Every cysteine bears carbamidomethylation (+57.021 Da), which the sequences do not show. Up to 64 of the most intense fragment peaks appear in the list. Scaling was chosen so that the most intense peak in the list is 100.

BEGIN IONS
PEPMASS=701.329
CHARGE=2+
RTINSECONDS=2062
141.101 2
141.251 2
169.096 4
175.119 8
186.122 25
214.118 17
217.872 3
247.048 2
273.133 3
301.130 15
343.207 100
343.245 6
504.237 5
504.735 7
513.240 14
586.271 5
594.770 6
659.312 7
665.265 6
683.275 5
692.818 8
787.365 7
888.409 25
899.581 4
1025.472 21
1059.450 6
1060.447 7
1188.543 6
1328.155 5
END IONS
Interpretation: NVYHTQNSDPAR
Conf.: 99%
Elemental formula: C58H88N20O21
Intensity explained: 86%
Bonds covered: 7 of 11
Order taken from the database: N1-V2, N7-D9, P10-A11
Peak assignments: PA-28 internal 141.101, PA internal 169.096, y1 175.119, a2 186.122, b2 214.118, YH-28 internal 273.133, YH internal 301.130, y3 343.207, y9-18^2+ 504.237, y9^2+ 513.240, y10^2+ 594.770, y6 659.312, parent-17^2+ 692.818, y7 787.365, y8 888.409, y9 1025.472, b9 1059.450, b9 13C 1060.447, y10 1188.543

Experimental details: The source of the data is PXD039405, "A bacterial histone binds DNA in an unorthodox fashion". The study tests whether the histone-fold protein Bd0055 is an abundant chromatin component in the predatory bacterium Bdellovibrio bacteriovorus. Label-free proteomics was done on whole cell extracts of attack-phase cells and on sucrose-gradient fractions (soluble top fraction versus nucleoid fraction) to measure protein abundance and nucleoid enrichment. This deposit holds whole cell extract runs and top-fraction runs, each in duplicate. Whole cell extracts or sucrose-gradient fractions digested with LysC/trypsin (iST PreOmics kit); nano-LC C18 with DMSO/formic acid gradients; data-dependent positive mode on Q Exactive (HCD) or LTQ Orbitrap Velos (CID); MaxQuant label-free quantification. Experimental condition: organism: Bdellovibrio bacteriovorus; material: cells; extract: whole cell extract; method: Q Exactive, HCD, 120 min gradient. Peptides were produced with trypsin as the protease. Frag. method: HCD.